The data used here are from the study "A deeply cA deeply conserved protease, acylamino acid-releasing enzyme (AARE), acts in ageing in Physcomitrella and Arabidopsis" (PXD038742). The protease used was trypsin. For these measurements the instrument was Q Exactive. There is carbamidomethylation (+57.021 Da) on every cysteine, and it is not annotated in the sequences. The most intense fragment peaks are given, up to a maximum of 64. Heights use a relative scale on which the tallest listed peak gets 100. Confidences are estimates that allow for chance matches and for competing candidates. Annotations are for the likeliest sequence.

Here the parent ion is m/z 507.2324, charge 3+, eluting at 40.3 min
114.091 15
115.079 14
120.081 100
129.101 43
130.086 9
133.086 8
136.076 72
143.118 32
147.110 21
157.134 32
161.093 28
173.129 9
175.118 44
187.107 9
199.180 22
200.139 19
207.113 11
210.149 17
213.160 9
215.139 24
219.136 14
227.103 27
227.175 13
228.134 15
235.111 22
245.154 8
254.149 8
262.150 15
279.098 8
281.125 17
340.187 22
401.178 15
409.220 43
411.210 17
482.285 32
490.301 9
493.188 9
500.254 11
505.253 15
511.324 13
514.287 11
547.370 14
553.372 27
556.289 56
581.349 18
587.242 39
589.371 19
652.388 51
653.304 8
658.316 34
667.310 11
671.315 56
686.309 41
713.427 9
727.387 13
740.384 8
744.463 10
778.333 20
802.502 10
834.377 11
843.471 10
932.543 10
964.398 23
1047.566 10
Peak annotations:
  175.118 y1+
  262.150 y2+
  409.220 y3+
  556.289 y4+
  671.315 y5+
  834.377 y6+
  667.310 y10++
  587.242 b5+
  686.309 b6+
  964.398 b8+
  653.304 y5-H2O+
  658.316 a6+
  401.178 internal-DER
  493.188 internal-DVYD
  120.081 Imm-F
  136.076 Imm-Y
Interpretation: ADERDVYDFFSR
Confidence: 0.99
Theoretical neutral mass: 1518.6739 Da
Bond coverage: 8 of 11
Neutral mass: 1518.675 Da
Residues whose order the peaks leave open: A1-D2, E3-D5